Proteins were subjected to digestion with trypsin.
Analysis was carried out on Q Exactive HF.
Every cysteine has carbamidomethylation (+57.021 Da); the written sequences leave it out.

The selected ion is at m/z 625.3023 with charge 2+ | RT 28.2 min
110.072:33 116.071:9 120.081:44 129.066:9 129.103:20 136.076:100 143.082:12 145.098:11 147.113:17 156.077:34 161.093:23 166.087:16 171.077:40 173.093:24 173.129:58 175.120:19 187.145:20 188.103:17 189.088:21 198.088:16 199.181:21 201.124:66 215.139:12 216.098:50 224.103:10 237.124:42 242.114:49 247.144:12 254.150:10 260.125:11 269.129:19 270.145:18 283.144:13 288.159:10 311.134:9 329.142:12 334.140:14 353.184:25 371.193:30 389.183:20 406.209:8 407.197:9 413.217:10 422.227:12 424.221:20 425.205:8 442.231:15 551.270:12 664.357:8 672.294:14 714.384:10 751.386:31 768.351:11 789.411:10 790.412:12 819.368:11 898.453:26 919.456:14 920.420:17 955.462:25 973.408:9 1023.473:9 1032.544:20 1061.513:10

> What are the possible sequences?
1. TSYFSIESSTK - confident, 99%

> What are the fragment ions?
y1 +K: 147.113
y4 +SST: 422.227
y5 +E: 551.270
y6 +I: 664.357
y7 +S: 751.386
y8 +F: 898.453
y9 +Y: 1061.513
b2 +TS: 189.088
y1-H2O: 129.103
b2-H2O: 171.077
b3-H2O: 334.140
a2: 161.093
immonium F: 120.081
immonium Y: 136.076

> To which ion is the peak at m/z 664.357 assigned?
It is y6 at m/z 664.357: the last 6 residues (IESSTK), charge 1+.

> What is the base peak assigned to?
Peak m/z 136.076 -> immonium Y: the immonium ion of tyrosine.